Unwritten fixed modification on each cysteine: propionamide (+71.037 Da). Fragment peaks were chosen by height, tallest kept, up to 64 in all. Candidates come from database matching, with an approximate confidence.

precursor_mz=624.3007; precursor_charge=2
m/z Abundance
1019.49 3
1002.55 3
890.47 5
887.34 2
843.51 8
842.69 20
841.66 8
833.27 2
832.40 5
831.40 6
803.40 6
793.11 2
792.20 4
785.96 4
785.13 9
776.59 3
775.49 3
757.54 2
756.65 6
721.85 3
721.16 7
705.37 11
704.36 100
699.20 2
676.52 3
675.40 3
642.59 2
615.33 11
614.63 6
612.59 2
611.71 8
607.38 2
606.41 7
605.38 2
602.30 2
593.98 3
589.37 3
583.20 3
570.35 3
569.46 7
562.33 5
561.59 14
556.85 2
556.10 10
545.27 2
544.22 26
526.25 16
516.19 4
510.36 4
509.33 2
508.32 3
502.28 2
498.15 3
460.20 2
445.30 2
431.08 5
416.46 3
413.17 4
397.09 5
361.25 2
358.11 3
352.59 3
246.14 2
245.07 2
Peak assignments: 361.25 is y3+; 460.20 is y4+; 704.36 is y6+; 803.40 is y7+; 890.47 is y8+; 1019.49 is y9+; 358.11 is b3+; 445.30 is b4+; 544.22 is b5+; 887.34 is b8+; 589.37 is y5-H2O+; 526.25 is b5-H2O+; 615.33 is prec-H2O++; 545.27 is b5+ iso1; 705.37 is y6+ iso1
Putative IDs:
1) IDESVPM[Oxidation]VDAR | 99%
PTMs: oxidation on M7
Calculated mass: 1246.5864 Da
Precursor error: +0.4 ppm
Intensity explained: 46%
Bonds covered: 6 of 10
Precursor neutral mass: 1246.587 Da
Residues whose order the peaks leave open: I1-D2, P6-M7, D9-R11

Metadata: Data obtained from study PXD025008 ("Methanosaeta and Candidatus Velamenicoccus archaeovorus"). The sample: run type: fraction series; organism: Methanosaeta and Candidatus Velamenicoccus archaeovorus (enrichment culture); material: cells; medium: methanogenic medium with limonene as carbon source; extract: 10 000 S pellet (10kS cells); fraction: gel slice 04. Enzyme: trypsin. Fragment spectra were generated by CID and measured on LTQ Orbitrap Velos. Fragment masses are of low resolution, good to about 0.5 m/z.